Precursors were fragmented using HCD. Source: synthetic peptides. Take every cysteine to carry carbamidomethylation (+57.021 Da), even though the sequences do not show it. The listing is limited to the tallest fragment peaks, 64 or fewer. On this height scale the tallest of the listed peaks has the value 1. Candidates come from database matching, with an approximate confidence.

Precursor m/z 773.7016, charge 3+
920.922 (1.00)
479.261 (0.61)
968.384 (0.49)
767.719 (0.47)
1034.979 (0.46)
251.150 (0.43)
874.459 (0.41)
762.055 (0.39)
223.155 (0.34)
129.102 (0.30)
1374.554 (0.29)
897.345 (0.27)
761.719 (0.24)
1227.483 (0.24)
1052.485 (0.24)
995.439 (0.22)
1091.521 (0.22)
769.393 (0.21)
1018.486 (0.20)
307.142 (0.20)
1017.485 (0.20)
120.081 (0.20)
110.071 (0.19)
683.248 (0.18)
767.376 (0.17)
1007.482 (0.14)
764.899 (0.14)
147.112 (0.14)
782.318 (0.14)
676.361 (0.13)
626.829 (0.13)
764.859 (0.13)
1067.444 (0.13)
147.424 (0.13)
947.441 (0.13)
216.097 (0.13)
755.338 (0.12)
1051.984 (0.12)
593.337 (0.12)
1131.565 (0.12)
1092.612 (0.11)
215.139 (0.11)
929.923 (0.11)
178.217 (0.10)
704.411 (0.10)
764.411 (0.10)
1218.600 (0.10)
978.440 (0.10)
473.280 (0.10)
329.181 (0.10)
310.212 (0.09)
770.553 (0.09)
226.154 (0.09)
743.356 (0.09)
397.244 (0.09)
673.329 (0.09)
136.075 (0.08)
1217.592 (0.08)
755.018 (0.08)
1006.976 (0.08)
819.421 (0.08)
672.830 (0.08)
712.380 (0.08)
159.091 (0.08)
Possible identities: {"HILDPKQIFCVADVCTDCK": 0.99}
Mods: only the fixed ones | Molecular formula: C99H159N27O31S3 | Precursor error: -1.2 ppm | Matched intensity: 57% | Backbone bonds with an ion: 14 of 18 | Order not fixed by the main ion series: P5-K6, Q7-I8, C15-D17
Ion assignments: 110.071 [immonium H], 120.081 [immonium F], 129.102 [y1-H2O], 147.112 [y1], 223.155 [a2], 226.154 [int. PK], 251.150 [b2], 307.142 [y2], 473.280 [b8^2], 479.261 [b4], 626.829 [b10^2], 676.361 [b11^2], 683.248 [y5], 704.411 [b6], 769.393 [b13^2], 782.318 [y6], 897.345 [y7], 920.922 [y15^2], 968.384 [y8], 978.440 [y16^2], 1006.976 [b17^2], 1007.482 [b17^2+i], 1034.979 [y17^2], 1067.444 [y9], 1091.521 [y18^2], 1092.612 [b9], 1227.483 [y10], 1374.554 [y11]